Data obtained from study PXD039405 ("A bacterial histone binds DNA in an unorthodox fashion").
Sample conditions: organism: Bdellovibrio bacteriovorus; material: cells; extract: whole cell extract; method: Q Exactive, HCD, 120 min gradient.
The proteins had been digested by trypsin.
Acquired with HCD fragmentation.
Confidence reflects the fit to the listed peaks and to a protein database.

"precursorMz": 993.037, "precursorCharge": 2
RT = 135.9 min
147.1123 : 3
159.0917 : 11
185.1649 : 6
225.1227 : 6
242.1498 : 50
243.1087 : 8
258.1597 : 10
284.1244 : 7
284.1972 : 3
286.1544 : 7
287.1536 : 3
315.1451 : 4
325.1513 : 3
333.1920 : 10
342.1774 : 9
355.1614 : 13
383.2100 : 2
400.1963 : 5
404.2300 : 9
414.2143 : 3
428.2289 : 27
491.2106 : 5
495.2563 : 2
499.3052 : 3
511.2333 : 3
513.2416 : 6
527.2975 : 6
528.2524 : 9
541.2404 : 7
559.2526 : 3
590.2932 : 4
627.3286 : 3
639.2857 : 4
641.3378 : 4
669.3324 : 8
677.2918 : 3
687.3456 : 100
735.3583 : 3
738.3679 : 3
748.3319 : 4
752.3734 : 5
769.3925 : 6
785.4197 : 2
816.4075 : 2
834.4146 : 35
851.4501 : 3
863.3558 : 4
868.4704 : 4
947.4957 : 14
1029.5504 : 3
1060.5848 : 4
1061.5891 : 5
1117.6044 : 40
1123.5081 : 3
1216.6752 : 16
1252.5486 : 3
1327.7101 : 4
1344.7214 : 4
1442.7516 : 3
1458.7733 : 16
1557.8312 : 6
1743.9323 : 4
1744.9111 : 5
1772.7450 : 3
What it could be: {"IQWVNQVGLLFPGEAWK": "99%"}
Intensity explained: 86% | Protein match: Alginate export domain-containing protein (B9G79_02685, A0A1Z3N565) | Precursor neutral mass: 1984.059 Da | Residues the ladder does not order: I1-Q2, G13-E14
Fragment annotation: y1 (147.11), Imm-W (159.09), b2-NH3 (225.12), b2 (242.15), internal NQ (243.11), internal WV-CO (258.16), internal PGE (284.12), internal GLL (284.20), internal WV (286.15), internal QW (315.15), y2 (333.19), internal VNQ (342.18), internal PGEA (355.16), internal WVN (400.20), y3 (404.23), internal QWV (414.21), b3 (428.23), a4 (499.31), b4 (527.30), internal QWVN (528.25), internal PGEAW (541.24), y5 (590.29), b5 (641.34), y6-H2O (669.33), y6 (687.35), b6-NH3 (752.37), b6 (769.39), y7-H2O (816.41), y7 (834.41), b7-NH3 (851.45), b7 (868.47), y8 (947.50), y9 (1060.58), y9 13C (1061.59), y10 (1117.60), y11 (1216.68), y12-NH3 (1327.71), y12 (1344.72), y13 (1458.77), y14 (1557.83), y15 (1743.93)
Likely co-fragmented peptide: VIGGFEEEFLDAWNDDK (2+), giving y4 (491.21), y5 (677.29), y7 (863.36), y9 (1123.51), y10 (1252.55)